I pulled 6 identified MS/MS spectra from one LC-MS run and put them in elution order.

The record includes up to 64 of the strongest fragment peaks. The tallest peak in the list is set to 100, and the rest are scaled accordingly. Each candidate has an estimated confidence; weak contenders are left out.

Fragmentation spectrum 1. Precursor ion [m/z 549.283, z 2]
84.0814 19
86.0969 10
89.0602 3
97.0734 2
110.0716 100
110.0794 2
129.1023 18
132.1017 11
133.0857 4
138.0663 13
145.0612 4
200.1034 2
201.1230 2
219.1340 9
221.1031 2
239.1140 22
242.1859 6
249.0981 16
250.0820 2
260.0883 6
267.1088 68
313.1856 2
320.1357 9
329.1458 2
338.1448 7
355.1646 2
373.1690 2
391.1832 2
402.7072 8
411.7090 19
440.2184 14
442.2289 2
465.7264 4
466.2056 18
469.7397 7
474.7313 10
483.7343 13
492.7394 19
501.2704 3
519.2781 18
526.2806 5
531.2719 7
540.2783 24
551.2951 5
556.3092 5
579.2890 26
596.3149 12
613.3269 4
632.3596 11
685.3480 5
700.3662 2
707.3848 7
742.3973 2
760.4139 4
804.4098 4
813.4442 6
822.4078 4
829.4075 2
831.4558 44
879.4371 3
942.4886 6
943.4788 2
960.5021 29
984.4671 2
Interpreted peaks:
y2 +VT	219.1340
y7	760.4139
y8 +A	831.4558
y9 +E	960.5021
b2 +HE	267.1088
b3 +A	338.1448
b7	822.4078
b7^2+	411.7090
b8 +G	879.4371
b8^2+	440.2184
y2-H2O	201.1230
y4-NH3	373.1690
y8-H2O	813.4442
y9-H2O	942.4886
y9-NH3	943.4788
b2-H2O	249.0981
b3-H2O	320.1357
b7-H2O	804.4098
b7-H2O^2+	402.7072
a2	239.1140
parent-H2O^2+	540.2783
int. LK	242.1859
K-NH3 immonium	84.0814
L/I immonium	86.0969
H immonium	110.0716
Assignment: HEALKENGVT (prob. 90%)

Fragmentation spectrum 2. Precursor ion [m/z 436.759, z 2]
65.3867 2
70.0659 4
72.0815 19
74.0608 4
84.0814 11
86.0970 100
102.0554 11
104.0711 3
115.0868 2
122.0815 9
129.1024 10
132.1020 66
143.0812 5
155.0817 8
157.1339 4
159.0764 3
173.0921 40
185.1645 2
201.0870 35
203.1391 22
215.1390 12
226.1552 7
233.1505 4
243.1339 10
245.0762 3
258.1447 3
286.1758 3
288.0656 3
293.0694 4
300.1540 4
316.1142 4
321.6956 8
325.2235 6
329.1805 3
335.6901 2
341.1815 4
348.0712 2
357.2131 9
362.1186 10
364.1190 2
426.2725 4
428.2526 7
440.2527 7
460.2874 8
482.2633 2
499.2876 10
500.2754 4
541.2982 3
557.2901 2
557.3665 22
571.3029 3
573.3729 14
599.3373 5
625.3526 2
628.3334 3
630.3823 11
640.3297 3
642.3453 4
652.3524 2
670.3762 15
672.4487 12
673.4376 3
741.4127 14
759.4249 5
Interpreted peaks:
y1 +L	132.1020
y2 +A	203.1391
y6	630.3823
y7 +E	759.4249
b2 +LE	243.1339
b4 +KE	500.2754
b5 +V	599.3373
b6 +A	670.3762
b6^2+	335.6901
b7 +A	741.4127
b4-H2O	482.2633
a2	215.1390
int. AA-CO	115.0868
int. AA	143.0812
int. EK	258.1447
int. EVA	300.1540
int. KEV	357.2131
int. KEVA	428.2526
V immonium	72.0815
K-NH3 immonium	84.0814
L/I immonium	86.0970
E immonium	102.0554
Assignment: LEKEVAAL (prob. 99%)

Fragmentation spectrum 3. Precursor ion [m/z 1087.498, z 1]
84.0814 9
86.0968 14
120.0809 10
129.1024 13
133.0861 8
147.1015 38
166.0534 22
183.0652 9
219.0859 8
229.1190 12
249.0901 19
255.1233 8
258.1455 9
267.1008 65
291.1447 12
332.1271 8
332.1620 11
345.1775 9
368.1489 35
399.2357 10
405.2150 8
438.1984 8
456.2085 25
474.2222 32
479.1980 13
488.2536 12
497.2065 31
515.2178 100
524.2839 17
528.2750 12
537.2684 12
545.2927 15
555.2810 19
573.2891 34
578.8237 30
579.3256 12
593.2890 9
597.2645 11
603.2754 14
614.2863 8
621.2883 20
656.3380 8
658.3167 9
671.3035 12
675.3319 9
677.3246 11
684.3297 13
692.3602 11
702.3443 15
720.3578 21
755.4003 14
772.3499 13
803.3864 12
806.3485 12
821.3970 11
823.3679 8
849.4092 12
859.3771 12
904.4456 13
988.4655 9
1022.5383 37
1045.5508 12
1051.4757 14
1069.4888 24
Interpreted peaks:
y1 +M[+15.9949]	166.0534
y2 +T	267.1008
y3 +T	368.1489
y4 +F	515.2178
y5 +V	614.2863
y6 +G	671.3035
y7 +T	772.3499
b2 +VE	229.1190
b5 +STG	474.2222
b6 +V	573.2891
b7 +F	720.3578
b8 +T	821.3970
y2-H2O	249.0901
y4-H2O	497.2065
b5-H2O	456.2085
b6-H2O	555.2810
b7-H2O	702.3443
b8-H2O	803.3864
b9-H2O	904.4456
a6	545.2927
a7	692.3602
parent-H2O	1069.4888
int. TGV	258.1455
int. STGV	345.1775
int. TGVF	405.2150
F immonium	120.0809
Assignment: VESTGVFTTM[+15.9949] (prob. 99%)

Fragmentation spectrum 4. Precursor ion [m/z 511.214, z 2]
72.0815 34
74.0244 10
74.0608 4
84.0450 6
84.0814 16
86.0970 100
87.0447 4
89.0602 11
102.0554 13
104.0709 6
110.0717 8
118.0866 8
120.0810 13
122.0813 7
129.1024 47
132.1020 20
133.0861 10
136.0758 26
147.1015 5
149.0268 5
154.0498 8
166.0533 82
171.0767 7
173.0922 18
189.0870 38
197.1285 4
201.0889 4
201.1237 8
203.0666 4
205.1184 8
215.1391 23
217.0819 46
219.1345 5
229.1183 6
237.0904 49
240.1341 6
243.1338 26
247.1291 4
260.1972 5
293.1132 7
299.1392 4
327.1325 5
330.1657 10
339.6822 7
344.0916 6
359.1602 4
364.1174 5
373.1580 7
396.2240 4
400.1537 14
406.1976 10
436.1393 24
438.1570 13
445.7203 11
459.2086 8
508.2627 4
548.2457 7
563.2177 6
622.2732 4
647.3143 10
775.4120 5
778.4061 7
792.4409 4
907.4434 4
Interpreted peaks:
y1 +M[+15.9949]	166.0533
y2 +A	237.0904
y3 +Y	400.1537
y4 +Y	563.2177
b2 +SE	217.0819
b3 +I	330.1657
b4 +E	459.2086
b5 +Y	622.2732
y2-CH4SO	173.0922
a2	189.0870
int. EI-CO	215.1391
int. EI	243.1338
int. EY	293.1132
int. YY-CO	299.1392
int. YY	327.1325
int. IEY	406.1976
E-H2O immonium	84.0450
L/I immonium	86.0970
E immonium	102.0554
Y immonium	136.0758
Assignment: SEIEYYAM[+15.9949] (prob. 99%)

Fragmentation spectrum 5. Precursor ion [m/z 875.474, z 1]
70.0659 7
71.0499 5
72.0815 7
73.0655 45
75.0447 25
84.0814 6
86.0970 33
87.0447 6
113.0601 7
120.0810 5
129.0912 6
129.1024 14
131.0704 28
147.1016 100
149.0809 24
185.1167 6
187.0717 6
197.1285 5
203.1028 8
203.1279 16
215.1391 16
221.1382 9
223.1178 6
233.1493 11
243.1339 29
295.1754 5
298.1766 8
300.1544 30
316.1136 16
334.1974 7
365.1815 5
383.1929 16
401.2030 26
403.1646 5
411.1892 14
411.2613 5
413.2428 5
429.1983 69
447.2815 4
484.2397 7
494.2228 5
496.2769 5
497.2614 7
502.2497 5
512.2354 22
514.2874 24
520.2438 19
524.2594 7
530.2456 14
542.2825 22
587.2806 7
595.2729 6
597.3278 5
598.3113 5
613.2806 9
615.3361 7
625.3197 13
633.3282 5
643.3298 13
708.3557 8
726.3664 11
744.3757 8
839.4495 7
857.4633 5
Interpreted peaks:
y2 +TL	233.1493
y3 +T	334.1974
y4 +I	447.2815
b2 +LE	243.1339
b3 +G	300.1544
b4 +E	429.1983
b5 +I	542.2825
b6 +T	643.3298
b7 +T	744.3757
y6-H2O	615.3361
b4-H2O	411.1892
b6-H2O	625.3197
b7-H2O	726.3664
a2	215.1391
a4	401.2030
a5	514.2874
parent-H2O	857.4633
int. EGE	316.1136
L/I immonium	86.0970
Assignment: LEGEITTL (prob. 98%)

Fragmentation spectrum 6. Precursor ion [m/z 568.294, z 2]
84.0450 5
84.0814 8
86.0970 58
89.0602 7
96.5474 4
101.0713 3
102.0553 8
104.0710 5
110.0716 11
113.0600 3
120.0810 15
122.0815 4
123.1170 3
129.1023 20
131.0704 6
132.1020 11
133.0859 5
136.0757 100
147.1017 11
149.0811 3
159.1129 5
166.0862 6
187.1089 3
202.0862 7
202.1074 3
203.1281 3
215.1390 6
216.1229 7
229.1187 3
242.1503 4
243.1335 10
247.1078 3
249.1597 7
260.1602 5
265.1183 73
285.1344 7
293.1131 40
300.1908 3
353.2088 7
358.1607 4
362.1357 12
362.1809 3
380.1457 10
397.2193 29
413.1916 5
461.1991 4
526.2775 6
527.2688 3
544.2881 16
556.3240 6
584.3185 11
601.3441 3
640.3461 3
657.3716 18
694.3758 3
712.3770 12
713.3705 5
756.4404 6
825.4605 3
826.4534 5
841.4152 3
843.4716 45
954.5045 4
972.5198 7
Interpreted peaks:
y1 +L	132.1020
y2 +Q	260.1602
y3 +H	397.2193
y4 +F	544.2881
y5 +L	657.3716
y6 +V	756.4404
y7 +S	843.4716
y8 +E	972.5198
b2 +YE	293.1131
b3 +S	380.1457
y2-H2O	242.1503
y2-NH3	243.1335
y4-H2O	526.2775
y5-NH3	640.3461
y7-H2O	825.4605
y7-NH3	826.4534
y8-H2O	954.5045
b3-H2O	362.1357
b4-H2O	461.1991
a2	265.1183
int. SV-CO	159.1129
int. SV	187.1089
int. FH	285.1344
int. SVL	300.1908
int. FHQ	413.1916
E-H2O immonium	84.0450
L/I immonium	86.0970
Q immonium	101.0713
E immonium	102.0553
H immonium	110.0716
F immonium	120.0810
Y immonium	136.0757
Assignment: YESVLFHQL (prob. 99%)

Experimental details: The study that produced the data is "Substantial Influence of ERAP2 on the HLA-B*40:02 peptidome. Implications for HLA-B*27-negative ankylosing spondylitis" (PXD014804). Organism(s): Homo sapiens. The sample: strain: HMy2.C1R transfected with HLA-B*40:02; material: B lymphoblastoid cells; extract: HLA class I-bound peptides (W6/32 immunoaffinity, acid elution). These peptides were analyzed without prior protease digestion. The instrument was Q Exactive, and the fragmentation method was HCD.